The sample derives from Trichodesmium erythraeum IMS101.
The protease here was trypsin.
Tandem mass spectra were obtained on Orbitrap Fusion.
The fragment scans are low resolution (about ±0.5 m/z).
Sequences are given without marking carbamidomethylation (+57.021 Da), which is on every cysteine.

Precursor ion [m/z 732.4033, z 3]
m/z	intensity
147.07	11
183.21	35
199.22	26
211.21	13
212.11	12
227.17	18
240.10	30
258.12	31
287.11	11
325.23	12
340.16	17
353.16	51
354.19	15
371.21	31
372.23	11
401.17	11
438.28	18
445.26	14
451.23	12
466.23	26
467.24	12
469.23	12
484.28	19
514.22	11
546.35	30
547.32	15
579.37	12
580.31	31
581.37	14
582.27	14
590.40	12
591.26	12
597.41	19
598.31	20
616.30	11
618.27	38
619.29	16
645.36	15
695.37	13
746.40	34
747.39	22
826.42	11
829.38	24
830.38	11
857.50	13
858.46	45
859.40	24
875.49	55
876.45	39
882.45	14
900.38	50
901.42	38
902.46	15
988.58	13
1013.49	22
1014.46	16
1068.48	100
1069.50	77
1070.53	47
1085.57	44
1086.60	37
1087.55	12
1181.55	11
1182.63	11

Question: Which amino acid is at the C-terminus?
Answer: Lysine (K)

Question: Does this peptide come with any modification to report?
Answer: No.

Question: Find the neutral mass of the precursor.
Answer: 2194.188 Da, which is the difference m/z − 1.00728 multiplied by 3.

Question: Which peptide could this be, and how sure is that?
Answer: EQLIIIDGNNPIETVTNAIK (near certain)

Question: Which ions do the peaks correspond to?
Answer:
* 147.07 = y1 +K
* 445.26 = y4 +NAI
* 546.35 = y5 +T
* 645.36 = y6 +V
* 746.40 = y7 +T
* 875.49 = y8 +E
* 438.28 = y8++
* 988.58 = y9 +I
* 1085.57 = y10 +P
* 258.12 = b2 +EQ
* 371.21 = b3 +L
* 484.28 = b4 +I
* 597.41 = b5 +I
* 882.45 = b8 +IDG
* 857.50 = y8-H2O
* 858.46 = y8-NH3
* 240.10 = b2-H2O
* 353.16 = b3-H2O
* 466.23 = b4-H2O
* 579.37 = b5-H2O
* 580.31 = b5-NH3
* 372.23 = b3 13C
* 547.32 = y5 13C
* 581.37 = b5-NH3 13C
* 859.40 = y8-NH3 13C
* 876.45 = y8 13C
* 1086.60 = y10 13C